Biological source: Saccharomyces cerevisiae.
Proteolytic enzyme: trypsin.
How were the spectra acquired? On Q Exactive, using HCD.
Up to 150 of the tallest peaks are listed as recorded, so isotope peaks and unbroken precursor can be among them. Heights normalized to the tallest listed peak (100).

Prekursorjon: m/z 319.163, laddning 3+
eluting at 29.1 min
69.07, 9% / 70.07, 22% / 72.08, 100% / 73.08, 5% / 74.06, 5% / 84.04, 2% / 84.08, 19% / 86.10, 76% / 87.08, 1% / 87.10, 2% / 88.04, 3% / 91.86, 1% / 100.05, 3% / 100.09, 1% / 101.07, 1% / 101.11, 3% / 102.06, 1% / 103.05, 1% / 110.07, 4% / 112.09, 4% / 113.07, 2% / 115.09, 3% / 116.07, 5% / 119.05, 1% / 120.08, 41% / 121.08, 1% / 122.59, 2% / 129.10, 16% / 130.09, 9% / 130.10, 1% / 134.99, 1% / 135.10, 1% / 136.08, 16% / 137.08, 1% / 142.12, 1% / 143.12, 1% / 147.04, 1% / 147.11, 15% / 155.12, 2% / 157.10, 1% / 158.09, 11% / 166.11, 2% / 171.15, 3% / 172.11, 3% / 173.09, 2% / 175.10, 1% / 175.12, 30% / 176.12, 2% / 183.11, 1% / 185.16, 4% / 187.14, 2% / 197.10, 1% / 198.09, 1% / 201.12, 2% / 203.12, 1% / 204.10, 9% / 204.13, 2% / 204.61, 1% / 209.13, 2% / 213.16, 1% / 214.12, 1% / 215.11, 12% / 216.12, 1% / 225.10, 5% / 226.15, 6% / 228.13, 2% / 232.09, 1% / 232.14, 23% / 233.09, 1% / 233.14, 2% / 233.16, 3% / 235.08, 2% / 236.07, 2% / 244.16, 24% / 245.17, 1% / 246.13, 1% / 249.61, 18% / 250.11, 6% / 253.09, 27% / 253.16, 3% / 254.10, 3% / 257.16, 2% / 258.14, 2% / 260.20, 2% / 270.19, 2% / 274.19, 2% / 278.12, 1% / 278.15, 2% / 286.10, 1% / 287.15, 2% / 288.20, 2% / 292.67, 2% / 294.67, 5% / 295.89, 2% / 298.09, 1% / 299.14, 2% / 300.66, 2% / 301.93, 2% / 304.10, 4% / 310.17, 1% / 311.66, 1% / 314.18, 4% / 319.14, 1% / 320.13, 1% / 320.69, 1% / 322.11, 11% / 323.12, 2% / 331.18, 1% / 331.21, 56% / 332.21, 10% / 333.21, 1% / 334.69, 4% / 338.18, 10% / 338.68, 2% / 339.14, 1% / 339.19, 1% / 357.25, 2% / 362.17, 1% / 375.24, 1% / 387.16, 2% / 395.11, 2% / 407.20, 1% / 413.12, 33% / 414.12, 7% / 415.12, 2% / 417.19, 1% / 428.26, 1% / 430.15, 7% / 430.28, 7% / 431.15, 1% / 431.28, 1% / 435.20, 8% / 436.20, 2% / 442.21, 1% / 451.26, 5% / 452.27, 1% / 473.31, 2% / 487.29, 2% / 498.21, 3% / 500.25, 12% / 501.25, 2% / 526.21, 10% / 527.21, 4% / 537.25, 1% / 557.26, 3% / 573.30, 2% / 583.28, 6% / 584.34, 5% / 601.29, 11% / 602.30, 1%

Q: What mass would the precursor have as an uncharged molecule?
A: Evaluating 3 × (m/z − 1.00728) gives 954.467 Da.

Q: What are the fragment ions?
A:
175.12	y1+
232.14	y2+
331.21	y3+
166.11	y3++
430.28	y4+
253.09	b2+
413.12	b3+
526.21	b4+
158.09	y1-NH3+
215.11	y2-NH3+
314.18	y3-NH3+
235.08	b2-H2O+
395.11	b3-H2O+
88.04	a1+
225.10	a2+
498.21	a4+
129.10	int(VG-CO)
157.10	int(VG)
185.16	int(IV-CO)
213.16	int(IV)
298.09	int(HC(cam))
72.08	Imm-V
86.10	Imm-L/I
110.07	Imm-H
112.09	Imm-R-NH3
73.08	Imm-V isotope
87.10	Imm-L/I isotope
176.12	y1+ isotope
216.12	y2-NH3+ isotope
233.14	y2+ isotope
254.10	b2+ isotope
332.21	y3+ isotope
333.21	y3+ 2nd isotope
414.12	b3+ isotope
431.28	y4+ isotope
527.21	b4+ isotope

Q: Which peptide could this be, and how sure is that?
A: DHC(cam)IVVGR (99%)